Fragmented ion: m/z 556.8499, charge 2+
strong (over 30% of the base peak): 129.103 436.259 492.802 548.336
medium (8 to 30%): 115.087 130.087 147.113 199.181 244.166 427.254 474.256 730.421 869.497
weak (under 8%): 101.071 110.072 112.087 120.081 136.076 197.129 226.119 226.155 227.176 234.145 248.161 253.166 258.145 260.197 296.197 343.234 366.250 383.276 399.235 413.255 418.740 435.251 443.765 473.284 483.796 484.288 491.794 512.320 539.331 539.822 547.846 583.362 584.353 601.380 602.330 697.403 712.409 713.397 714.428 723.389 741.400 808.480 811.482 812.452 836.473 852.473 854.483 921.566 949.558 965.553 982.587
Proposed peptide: LLREANRLK (0.99)
Mods: none | Elemental formula: C48H89N17O13 | Intensity explained: 48% | Bonds covered: 7 of 8 | Protein: Hypoxia up-regulated protein 1 (Hyou1, Q9JKR6) | Protein's organism: Mus musculus | Measured neutral mass: 1111.685 Da | Order not shown by the fragments: none
Peak assignments: 112.087 immonium R-NH3, 129.103 y1-H2O, 130.087 y1-NH3, 147.113 y1, 199.181 a2, 227.176 b2, 260.197 y2, 366.250 b3-NH3, 383.276 b3, 399.235 internal-LRE, 418.740 b7-NH3 2+, 427.254 b7 2+, 435.251 y7-NH3 2+, 443.765 y7 2+, 483.796 b8 2+, 491.794 y8-NH3 2+, 512.320 b4, 547.846 precursor-H2O 2+, 548.336 precursor-NH3 2+, 583.362 b5, 584.353 y5-NH3, 601.380 y5, 697.403 b6, 712.409 y6-H2O, 713.397 y6-NH3, 730.421 y6, 836.473 b7-NH3, 869.497 y7-NH3, 949.558 b8-NH3, 982.587 y8-NH3

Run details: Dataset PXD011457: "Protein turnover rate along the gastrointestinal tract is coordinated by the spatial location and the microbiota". The sample was sourced from Mus musculus. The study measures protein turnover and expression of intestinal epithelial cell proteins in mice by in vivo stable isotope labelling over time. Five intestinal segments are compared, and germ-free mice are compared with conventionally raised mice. Experimental condition: fraction: SAX fraction pH 11. The protein sample was treated with trypsin for digestion. Fragmentation: HCD.